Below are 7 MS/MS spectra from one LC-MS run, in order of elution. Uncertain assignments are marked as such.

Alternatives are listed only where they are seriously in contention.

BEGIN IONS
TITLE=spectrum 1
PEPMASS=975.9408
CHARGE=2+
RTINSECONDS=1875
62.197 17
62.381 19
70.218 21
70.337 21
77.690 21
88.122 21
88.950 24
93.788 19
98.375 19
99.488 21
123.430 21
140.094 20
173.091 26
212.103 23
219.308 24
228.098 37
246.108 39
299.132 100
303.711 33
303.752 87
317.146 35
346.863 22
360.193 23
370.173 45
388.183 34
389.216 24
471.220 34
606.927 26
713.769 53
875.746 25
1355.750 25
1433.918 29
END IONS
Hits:
1. SGTAATSTDPSYTTGYNAGK picked at isotope +1 - possible, 60%
What each peak is:
- y4, 389.216
- b3, 246.108
- b4, 317.146
- b5, 388.183
- b3-H2O, 228.098
- b4-H2O, 299.132
- b5-H2O, 370.173
- b6-H2O, 471.220

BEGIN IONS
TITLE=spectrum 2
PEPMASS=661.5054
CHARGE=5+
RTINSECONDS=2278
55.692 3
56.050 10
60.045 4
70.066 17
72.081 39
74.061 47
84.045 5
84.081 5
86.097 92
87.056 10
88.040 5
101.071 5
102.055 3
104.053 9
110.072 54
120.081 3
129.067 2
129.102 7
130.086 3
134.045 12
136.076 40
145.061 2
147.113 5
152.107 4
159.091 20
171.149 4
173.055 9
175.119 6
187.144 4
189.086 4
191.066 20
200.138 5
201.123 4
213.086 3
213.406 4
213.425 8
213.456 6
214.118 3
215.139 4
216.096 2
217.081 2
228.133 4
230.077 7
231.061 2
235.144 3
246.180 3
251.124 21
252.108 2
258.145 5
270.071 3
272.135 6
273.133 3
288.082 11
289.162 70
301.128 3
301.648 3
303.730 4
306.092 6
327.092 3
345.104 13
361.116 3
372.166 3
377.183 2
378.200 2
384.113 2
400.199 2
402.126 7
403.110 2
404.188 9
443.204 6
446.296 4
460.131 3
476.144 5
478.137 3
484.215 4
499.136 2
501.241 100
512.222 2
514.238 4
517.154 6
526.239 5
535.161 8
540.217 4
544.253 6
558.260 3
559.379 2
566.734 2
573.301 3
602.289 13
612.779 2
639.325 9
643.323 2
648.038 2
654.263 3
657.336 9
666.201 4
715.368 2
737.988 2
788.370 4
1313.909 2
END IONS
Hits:
1. DTWHNSGSGPRPEQDSSHVHYVNLTPDNR picked at isotope +1 - probable, 85%
Theoretical neutral mass: 3301.4885 Da
Share of listed intensity explained: 69%
Backbone bonds with an ion: 10 of 28
Protein: Cycloisomerase 2 family (Pgl) (R53137_KAKDMLNK_00546, A0ABN9YP47)
Organism: Fructobacillus tropaeoli
What each peak is:
- y1, 175.119
- y2, 289.162
- y3, 404.188
- y4, 501.241
- y4++, 251.124
- y5, 602.289
- y5++, 301.648
- y6, 715.368
- b2, 217.081
- b4, 540.217
- b5, 654.263
- b20+++, 737.988
- y2-NH3, 272.135
- y4-NH3, 484.215
- a1, 88.040
- a2, 189.086
- a4, 512.222
- internal-SG, 145.061
- internal-LT-CO, 187.144
- internal-NL-CO, 200.138
- internal-PD, 213.086
- internal-VN, 214.118
- internal-LT, 215.139
- internal-NL, 228.133
- internal-DN, 230.077
- internal-HN, 252.108
- internal-HY-CO, 273.133
- internal-HY, 301.128
- internal-YVN, 377.183
- internal-VHY, 400.199
- internal-HYVN, 514.238
- S immonium, 60.045
- P immonium, 70.066
- V immonium, 72.081
- T immonium, 74.061
- E-H2O immonium, 84.045
- L/I immonium, 86.097
- N immonium, 87.056
- Q immonium, 101.071
- E immonium, 102.055
- H immonium, 110.072
- Y immonium, 136.076
- W immonium, 159.091

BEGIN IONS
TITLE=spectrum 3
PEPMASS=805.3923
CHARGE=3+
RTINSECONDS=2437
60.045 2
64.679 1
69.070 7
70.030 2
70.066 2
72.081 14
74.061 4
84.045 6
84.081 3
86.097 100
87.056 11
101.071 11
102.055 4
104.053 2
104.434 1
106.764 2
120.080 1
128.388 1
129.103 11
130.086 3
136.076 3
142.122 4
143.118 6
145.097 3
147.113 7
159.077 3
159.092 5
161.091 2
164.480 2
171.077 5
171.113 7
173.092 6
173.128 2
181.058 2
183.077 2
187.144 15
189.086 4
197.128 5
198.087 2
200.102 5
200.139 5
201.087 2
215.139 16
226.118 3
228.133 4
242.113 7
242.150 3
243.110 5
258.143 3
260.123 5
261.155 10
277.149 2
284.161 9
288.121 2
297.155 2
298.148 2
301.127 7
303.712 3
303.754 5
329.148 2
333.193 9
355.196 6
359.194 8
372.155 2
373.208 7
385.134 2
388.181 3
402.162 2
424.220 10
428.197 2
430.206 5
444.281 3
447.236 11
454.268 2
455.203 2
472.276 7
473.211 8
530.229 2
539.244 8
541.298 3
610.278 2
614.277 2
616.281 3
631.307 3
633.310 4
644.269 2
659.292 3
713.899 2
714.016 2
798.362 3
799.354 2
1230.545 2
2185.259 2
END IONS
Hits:
1. ITSAVSNAEQNISTAQSTADYNK picked at isotope +1 - probable, 85%
Theoretical neutral mass: 2412.1405 Da
Share of listed intensity explained: 74%
Backbone bonds with an ion: 9 of 22
Protein: DUF1542 domain-containing protein (FTRO_0010680, A0A3F3GW66)
Organism: Fructobacillus tropaeoli
What each peak is:
- y1, 147.113
- y1++, 74.061
- y2, 261.155
- y3, 424.220
- y4, 539.244
- y5, 610.278
- y7, 798.362
- b2, 215.139
- b4, 373.208
- b5, 472.276
- y1-H2O, 129.103
- y1-NH3, 130.086
- y8-NH3++, 455.203
- b2-H2O, 197.128
- b3-H2O, 284.161
- b4-H2O, 355.196
- b5-H2O, 454.268
- b6-H2O, 541.298
- a2, 187.144
- a5, 444.281
- internal-AV-CO, 143.118
- internal-TA-CO, 145.097
- internal-SA, 159.077
- internal-TS-CO, 161.091
- internal-TS-H2O, 171.077
- internal-AV, 171.113
- internal-TA, 173.092
- internal-AE-H2O, 183.077
- internal-TS, 189.086
- internal-AQ, 200.102
- internal-NI-CO, 200.139
- internal-AE, 201.087
- internal-NI, 228.133
- internal-TSA-H2O, 242.113
- internal-QN, 243.110
- internal-SAV, 258.143
- internal-TSA, 260.123
- internal-TAD, 288.121
- internal-AEQ, 329.148
- internal-TSAV, 359.194
- internal-STAQ, 388.181
- internal-SNAE, 402.162
- S immonium, 60.045
- V immonium, 72.081
- E-H2O immonium, 84.045
- K-NH3 immonium, 84.081
- L/I immonium, 86.097
- N immonium, 87.056
- Q immonium, 101.071
- E immonium, 102.055
- Y immonium, 136.076

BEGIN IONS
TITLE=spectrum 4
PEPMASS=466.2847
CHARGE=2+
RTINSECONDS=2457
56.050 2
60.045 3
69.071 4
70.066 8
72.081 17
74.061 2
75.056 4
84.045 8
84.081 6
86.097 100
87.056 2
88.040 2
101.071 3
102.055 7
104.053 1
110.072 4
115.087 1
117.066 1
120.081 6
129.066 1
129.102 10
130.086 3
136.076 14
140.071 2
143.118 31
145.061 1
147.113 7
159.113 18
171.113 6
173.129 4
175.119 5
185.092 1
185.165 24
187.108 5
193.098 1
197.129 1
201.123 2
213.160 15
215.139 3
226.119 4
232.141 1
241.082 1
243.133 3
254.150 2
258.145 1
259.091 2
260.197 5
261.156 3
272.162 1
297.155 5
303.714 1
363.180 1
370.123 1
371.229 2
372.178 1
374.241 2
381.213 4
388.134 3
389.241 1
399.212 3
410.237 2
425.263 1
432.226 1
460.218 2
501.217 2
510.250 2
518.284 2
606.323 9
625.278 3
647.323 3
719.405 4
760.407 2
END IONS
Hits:
1. IVLPQAYK - unlikely, 35%
What each peak is:
- y1, 147.113
- y3, 381.213
- y5, 606.323
- y6, 719.405
- b2, 213.160
- y1-H2O, 129.102
- y1-NH3, 130.086
- a2, 185.165
- internal-PQ, 226.119
- internal-PQA, 297.155
- internal-LPQA, 410.237
- internal-PQAY, 460.218
- P immonium, 70.066
- V immonium, 72.081
- Q-NH3 immonium, 84.045
- K-NH3 immonium, 84.081
- L/I immonium, 86.097
- Q immonium, 101.071
- Y immonium, 136.076

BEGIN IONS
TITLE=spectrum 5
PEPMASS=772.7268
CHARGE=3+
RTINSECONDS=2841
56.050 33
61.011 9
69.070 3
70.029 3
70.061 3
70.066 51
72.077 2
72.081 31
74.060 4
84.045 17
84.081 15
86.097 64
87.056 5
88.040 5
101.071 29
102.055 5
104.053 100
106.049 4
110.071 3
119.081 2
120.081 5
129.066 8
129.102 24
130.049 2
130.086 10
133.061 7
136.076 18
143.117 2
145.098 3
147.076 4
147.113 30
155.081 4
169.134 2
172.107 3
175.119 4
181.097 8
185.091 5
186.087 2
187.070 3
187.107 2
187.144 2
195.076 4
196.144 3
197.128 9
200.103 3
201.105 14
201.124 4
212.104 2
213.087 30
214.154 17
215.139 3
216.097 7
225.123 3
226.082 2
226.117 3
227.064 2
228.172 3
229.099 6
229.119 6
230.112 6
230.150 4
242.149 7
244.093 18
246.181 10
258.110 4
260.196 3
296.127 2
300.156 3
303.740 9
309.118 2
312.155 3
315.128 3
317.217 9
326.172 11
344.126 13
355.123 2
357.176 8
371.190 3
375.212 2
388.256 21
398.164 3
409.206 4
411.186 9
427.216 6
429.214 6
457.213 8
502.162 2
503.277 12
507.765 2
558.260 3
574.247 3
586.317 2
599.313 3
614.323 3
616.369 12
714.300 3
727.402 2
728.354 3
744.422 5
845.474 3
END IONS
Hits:
1. MPDLTKDQIDQANTQIDAAVK picked at isotope +1 - confident, 98%
Theoretical neutral mass: 2314.1475 Da
Share of listed intensity explained: 76%
Backbone bonds with an ion: 12 of 20
Protein: Exopolysaccharide export protein/domain GumC/Wzc1 (GumC) (R53137_KAKDMLNK_00104, A0ABN9YNG7)
Organism: Fructobacillus tropaeoli
What each peak is:
- y1, 147.113
- y1++, 74.060
- y2, 246.181
- y3, 317.217
- y4, 388.256
- y5, 503.277
- y6, 616.369
- y7, 744.422
- y8, 845.474
- b2, 229.099
- b3, 344.126
- b4, 457.213
- b5, 558.260
- y1-H2O, 129.102
- y1-NH3, 130.086
- y2-H2O, 228.172
- y7-NH3, 727.402
- a2, 201.105
- a4, 429.214
- internal-QA-CO, 172.107
- internal-PD-CO, 185.091
- internal-AN, 186.087
- internal-DA, 187.070
- internal-LT-CO, 187.144
- internal-LT-H2O, 197.128
- internal-QA, 200.103
- internal-DL-CO, 201.124
- internal-TQ-H2O, 212.104
- internal-PD, 213.087
- internal-QI-CO, 214.154
- internal-LT, 215.139
- internal-NT, 216.097
- internal-DL, 229.119
- internal-TQ, 230.112
- internal-TK, 230.150
- internal-QI, 242.149
- internal-DQ, 244.093
- internal-DAA, 258.110
- internal-IDA, 300.156
- internal-DQA, 315.128
- internal-PDL, 326.172
- internal-DQI, 357.176
- internal-IDAA, 371.190
- internal-PDLT, 427.216
- P immonium, 70.066
- V immonium, 72.081
- Q-NH3 immonium, 84.045
- K-NH3 immonium, 84.081
- L/I immonium, 86.097
- N immonium, 87.056
- D immonium, 88.040
- Q immonium, 101.071
- M immonium, 104.053

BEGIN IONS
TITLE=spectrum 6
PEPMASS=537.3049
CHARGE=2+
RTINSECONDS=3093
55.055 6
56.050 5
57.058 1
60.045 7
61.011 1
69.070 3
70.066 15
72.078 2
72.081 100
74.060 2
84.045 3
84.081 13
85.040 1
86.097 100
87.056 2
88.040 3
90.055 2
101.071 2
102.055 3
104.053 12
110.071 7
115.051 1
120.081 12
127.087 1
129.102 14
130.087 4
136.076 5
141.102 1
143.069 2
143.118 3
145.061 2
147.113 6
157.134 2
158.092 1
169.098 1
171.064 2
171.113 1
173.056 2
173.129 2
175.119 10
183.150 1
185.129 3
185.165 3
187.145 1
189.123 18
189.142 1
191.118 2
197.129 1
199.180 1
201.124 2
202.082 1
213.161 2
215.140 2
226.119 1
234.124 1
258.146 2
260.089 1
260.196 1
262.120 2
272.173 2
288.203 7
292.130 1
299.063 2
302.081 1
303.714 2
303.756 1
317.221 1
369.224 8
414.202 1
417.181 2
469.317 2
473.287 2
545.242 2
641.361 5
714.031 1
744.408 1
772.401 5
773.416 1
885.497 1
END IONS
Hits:
1. KVAGIGDMIVA - possible, 50%
What each peak is:
- y1, 90.055
- y2, 189.123
- b5, 469.317
- b7, 641.361
- b8, 772.401
- b9, 885.497
- y2-H2O, 171.113
- a8, 744.408
- internal-GD-CO, 145.061
- internal-GD, 173.056
- internal-IV-CO, 185.165
- internal-IV, 213.161
- internal-IGDM, 417.181
- V immonium, 72.081
- K-NH3 immonium, 84.081
- L/I immonium, 86.097
- D immonium, 88.040
- M immonium, 104.053

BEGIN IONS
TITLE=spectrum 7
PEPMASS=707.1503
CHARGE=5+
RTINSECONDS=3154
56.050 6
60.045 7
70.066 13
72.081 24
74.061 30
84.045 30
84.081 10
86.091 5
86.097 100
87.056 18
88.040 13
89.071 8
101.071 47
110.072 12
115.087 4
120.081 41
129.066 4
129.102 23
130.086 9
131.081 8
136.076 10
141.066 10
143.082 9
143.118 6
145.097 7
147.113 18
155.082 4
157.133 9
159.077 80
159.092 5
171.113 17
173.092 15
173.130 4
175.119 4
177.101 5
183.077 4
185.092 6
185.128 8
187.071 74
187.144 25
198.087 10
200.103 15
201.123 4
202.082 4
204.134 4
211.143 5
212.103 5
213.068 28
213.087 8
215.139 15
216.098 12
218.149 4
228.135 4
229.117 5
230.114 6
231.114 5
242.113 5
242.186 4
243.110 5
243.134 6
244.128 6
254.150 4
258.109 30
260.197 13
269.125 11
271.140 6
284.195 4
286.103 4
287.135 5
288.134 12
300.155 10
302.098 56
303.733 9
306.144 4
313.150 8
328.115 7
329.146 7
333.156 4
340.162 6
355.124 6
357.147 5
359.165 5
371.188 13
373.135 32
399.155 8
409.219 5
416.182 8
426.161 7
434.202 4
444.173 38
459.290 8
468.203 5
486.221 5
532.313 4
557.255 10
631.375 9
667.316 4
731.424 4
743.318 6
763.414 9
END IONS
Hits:
1. DADAALDAATNNQGFTAAQSAGTTAITNHVTAAQLK picked at isotope +2 - probable, 85%
Theoretical neutral mass: 3528.7081 Da
Share of listed intensity explained: 78%
Backbone bonds with an ion: 11 of 35
Protein: Exopolysaccharide export protein/domain GumC/Wzc1 (GumC) (R53137_KAKDMLNK_00104, A0ABN9YNG7)
Organism: Fructobacillus tropaeoli
What each peak is:
- y1, 147.113
- y1++, 74.061
- y2, 260.197
- y4, 459.290
- y6, 631.375
- y15++, 763.414
- b2, 187.071
- b3, 302.098
- b4, 373.135
- b5, 444.173
- b6, 557.255
- b8, 743.318
- y1-H2O, 129.102
- y1-NH3, 130.086
- y2-H2O, 242.186
- b4-H2O, 355.124
- b5-H2O, 426.161
- a1, 88.040
- a2, 159.077
- internal-AA-CO, 115.087
- internal-AG, 129.066
- internal-AA, 143.082
- internal-AT-CO, 145.097
- internal-AT-H2O, 155.082
- internal-AL-CO, 157.133
- internal-AT, 173.092
- internal-VT-CO, 173.130
- internal-AL, 185.128
- internal-IT-CO, 187.144
- internal-TN-H2O, 198.087
- internal-AQ, 200.103
- internal-VT, 201.123
- internal-AGT-H2O, 212.103
- internal-IT, 215.139
- internal-TN, 216.098
- internal-LD, 229.117
- internal-AGT, 230.114
- internal-NQ, 243.110
- internal-AAT, 244.128
- internal-ADA, 258.109
- internal-ATN-H2O, 269.125
- internal-AAQ, 271.140
- internal-ATN, 287.135
- internal-GFT-H2O, 288.134
- internal-ALD, 300.155
- internal-GFT, 306.144
- internal-ADAA, 329.146
- internal-QGF, 333.156
- internal-HVTA, 409.219
- internal-QGFT, 434.202
- S immonium, 60.045
- V immonium, 72.081
- Q-NH3 immonium, 84.045
- K-NH3 immonium, 84.081
- L/I immonium, 86.097
- N immonium, 87.056
- Q immonium, 101.071
- H immonium, 110.072
- F immonium, 120.081

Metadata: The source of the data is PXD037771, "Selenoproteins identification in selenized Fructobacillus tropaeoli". This one is from Fructobacillus tropaeoli. Cell-free extract separated by SEC (Superdex 200) with ICP-MS detection of Se; main peak collected, reduced (DTT), alkylated (iodoacetamide), trypsin digested on filter; nanoLC C18 90 min gradient, Q Exactive HF MS/MS. Sample conditions: strain: CRL 2034; material: cell-free extract; medium: MRSf; time: 24 h growth; extract: size-exclusion chromatography selenium peak fraction, trypsin digest. Digestion protease: trypsin. The instrument in this experiment was Q Exactive HF; ions were fragmented by HCD.